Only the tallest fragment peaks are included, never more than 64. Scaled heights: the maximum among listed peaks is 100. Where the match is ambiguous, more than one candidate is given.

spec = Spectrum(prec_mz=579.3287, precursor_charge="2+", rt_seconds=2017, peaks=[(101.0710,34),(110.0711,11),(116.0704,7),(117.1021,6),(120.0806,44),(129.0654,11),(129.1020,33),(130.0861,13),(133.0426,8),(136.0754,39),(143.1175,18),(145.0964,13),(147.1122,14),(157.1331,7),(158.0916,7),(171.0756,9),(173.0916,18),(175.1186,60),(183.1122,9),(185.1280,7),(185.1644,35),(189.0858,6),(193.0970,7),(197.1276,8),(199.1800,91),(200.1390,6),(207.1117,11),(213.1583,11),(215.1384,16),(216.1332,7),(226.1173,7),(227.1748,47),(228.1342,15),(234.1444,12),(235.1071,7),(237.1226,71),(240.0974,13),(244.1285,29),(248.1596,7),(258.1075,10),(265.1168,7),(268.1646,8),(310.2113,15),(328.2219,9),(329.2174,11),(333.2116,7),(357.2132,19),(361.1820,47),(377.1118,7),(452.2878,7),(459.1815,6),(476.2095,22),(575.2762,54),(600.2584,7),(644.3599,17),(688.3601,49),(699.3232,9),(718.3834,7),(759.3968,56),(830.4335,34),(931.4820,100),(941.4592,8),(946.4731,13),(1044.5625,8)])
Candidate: ILTAAIVDADR (prob. 0.99)
Modifications: none; Molecular formula: C50H88N14O17; Precursor mass error: -2.0 ppm; Bonds covered: 9 of 10; Protein match: Serine/threonine-protein kinase MRCK beta (CDC42BPB, Q9Y5S2); Location: 1243-1253; Organism: Homo sapiens; Stretches of unproven order: A9-D10
Matched peaks:
175.1186 → y1
361.1820 → y3
476.2095 → y4
575.2762 → y5
688.3601 → y6
759.3968 → y7
830.4335 → y8
931.4820 → y9
1044.5625 → y10
227.1748 → b2
328.2219 → b3
158.0916 → y1-17
459.1815 → y4-17
310.2113 → b3-18
452.2878 → b5-18
199.1800 → a2
145.0964 → int(TA-28)
157.1331 → int(AI-28)
173.0916 → int(TA)
185.1280 → int(AI)
185.1644 → int(IV-28)
197.1276 → int(LT-18)
213.1583 → int(IV)
215.1384 → int(LT)
226.1173 → int(TAA-18)
244.1285 → int(TAA)
357.2132 → int(LTAA)

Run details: Organism(s): Homo sapiens. Sample details: run type: fraction series; strain: MHCC97H; material: cells; health: hepatocellular carcinoma; method: Q Exactive, data-dependent LC-MS/MS. For these spectra the fragmentation method was HCD.